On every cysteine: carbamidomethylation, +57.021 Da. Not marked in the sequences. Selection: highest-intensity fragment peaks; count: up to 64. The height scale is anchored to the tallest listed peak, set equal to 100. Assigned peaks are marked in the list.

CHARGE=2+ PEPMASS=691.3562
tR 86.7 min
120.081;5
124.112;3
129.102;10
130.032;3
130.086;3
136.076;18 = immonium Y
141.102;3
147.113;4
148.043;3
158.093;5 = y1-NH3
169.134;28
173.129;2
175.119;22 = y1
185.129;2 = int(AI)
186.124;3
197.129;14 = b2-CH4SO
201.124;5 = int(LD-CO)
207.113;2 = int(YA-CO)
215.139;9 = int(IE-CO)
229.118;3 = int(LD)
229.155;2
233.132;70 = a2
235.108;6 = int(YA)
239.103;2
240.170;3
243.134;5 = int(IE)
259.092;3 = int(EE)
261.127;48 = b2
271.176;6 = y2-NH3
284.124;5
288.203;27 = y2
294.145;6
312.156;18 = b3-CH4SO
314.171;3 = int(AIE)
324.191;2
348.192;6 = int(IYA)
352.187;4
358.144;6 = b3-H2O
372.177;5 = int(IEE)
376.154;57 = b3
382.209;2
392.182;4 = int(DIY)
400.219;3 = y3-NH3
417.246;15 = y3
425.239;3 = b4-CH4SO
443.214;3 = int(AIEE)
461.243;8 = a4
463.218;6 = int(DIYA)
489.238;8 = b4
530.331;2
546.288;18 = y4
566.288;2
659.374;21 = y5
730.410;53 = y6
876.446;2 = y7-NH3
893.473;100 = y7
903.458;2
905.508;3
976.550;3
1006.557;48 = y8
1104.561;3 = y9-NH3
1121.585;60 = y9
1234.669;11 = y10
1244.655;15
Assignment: M[Oxidation]LDIYAIEELR [99%]
Chemical formula: C61H100N14O20S | Intensity explained: 85% | Source protein: Alanine--tRNA ligase, cytoplasmic (AARS1, P49588) | Species: Homo sapiens | Neutral mass: 1380.698 Da

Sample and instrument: Biological source: Homo sapiens. The sample: clinical group: histologically normal; time: fetal; material: liver; extract: basic reversed-phase peptide fractionation; method: basic reversed-phase fractionation, LTQ Orbitrap Elite; fraction: 21. The data were collected using HCD fragmentation.